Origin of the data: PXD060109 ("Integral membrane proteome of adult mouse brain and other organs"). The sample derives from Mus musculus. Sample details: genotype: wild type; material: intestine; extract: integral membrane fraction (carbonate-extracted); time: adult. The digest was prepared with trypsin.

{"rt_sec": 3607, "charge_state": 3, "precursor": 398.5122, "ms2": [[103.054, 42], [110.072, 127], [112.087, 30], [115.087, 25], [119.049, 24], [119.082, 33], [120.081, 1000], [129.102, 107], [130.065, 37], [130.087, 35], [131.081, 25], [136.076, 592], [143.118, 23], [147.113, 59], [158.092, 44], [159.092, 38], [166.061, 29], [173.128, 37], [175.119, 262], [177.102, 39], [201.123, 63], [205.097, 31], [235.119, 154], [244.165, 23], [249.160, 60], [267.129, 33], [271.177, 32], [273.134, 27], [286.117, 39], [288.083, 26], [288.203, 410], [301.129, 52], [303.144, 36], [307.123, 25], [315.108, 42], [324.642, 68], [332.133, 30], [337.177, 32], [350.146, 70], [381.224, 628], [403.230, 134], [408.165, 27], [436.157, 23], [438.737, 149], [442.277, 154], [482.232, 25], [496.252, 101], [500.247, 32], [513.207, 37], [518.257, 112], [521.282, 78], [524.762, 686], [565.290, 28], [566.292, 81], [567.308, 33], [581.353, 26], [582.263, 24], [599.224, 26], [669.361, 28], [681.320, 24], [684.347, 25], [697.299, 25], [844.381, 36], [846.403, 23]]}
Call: DPHYYDDLR 0.99
Modified residues: none; Elemental formula: C53H72N14O18; Calculated mass: 1192.5149 Da; Precursor error: -0.1 ppm; Intensity explained: 31%; Backbone bonds with an ion: 6 of 8; From protein: Lipolysis-stimulated lipoprotein receptor (Lsr, Q99KG5); Location: 491-499
Fragment annotation: 175.119 y_1, 288.203 y_2, 403.230 y_3, 518.257 y_4, 681.320 y_5, 844.381 y_6, 350.146 b_3, 513.207 b_4, 158.092 y_1-17, 271.177 y_2-17, 500.247 y_4-18, 332.133 b_3-18, 110.072 immonium H, 112.087 immonium R-17, 136.076 immonium Y